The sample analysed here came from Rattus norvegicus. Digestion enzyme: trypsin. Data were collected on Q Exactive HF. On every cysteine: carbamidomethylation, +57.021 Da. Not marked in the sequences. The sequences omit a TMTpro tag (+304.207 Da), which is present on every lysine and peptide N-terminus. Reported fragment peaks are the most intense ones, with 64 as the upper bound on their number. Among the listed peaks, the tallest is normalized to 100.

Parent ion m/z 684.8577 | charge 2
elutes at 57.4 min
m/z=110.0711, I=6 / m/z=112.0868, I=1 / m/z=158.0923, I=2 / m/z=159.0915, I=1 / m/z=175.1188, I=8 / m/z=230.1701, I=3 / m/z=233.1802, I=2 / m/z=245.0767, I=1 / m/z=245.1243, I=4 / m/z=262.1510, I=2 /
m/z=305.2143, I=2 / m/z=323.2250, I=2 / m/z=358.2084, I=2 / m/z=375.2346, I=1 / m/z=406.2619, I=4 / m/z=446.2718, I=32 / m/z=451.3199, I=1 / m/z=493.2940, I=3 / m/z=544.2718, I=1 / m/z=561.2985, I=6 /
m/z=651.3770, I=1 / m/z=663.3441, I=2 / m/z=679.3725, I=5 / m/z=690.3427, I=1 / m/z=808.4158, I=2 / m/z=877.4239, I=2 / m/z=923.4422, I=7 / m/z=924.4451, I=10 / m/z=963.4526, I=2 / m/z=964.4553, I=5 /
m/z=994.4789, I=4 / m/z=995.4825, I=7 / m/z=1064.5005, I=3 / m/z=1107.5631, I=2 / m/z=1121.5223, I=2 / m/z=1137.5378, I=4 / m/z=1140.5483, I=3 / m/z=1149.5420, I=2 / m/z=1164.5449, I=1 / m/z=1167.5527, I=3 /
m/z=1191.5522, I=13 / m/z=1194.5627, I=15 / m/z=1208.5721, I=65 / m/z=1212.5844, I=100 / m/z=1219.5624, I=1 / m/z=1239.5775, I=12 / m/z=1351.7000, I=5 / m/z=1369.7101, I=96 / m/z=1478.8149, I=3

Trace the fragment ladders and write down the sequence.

The precursor is at m/z 684.8577, its charge is 2+, and its neutral mass is 1367.701 Da.

Start at 19.018 (water plus a proton) and follow the y series from the C-terminus:
y1 175.1188: +156.1010 = R
y2 262.1510: +87.0322 = S
y3 375.2346: +113.0836 = L/I
y4 446.2718: +71.0372 = A
y5 561.2985: +115.0267 = D
y6 690.3427: +129.0442 = E
y8 963.4526: +273.1099 = possibly C(+57.02) + L/I, or S + W
Beyond the last y ion, up to the whole peptide (MH+): 405.26 = T with the terminal +304.21

b series (read from the N-terminus; start 1.007, a proton):
b1 406.2619: +405.2546 = T with the terminal +304.21
b2 493.2940: +87.0321 = S
b3 679.3725: +186.0785 = W
b4 808.4158: +129.0433 = E
b5 923.4422: +115.0264 = D
b6 994.4789: +71.0367 = A
b7 1107.5631: +113.0842 = L/I
From the last b ion to the whole peptide (MH+, less water): 243.13 = possibly R + S

Result: TSWEDALSR, 1367.701 Da (calculated). The masses do not tell L from I, so that choice is not read from the ladders.

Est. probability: 99%
Interpreted peaks:
ion	m/z
y4	446.2718
y1	175.1188
b5	923.4422
y5	561.2985
b3	679.3725
y2-NH3	245.1243
b1	406.2619
b6	994.4789
b2	493.2940
b4	808.4158
b7	1107.5631
cleaved tag	305.2143
y1-NH3	158.0923
y2	262.1510
y8	963.4526
y3-NH3	358.2084
imm. R-NH3	112.0868
y6	690.3427
y3	375.2346
imm. W	159.0915
a3	651.3770
y5-NH3	544.2718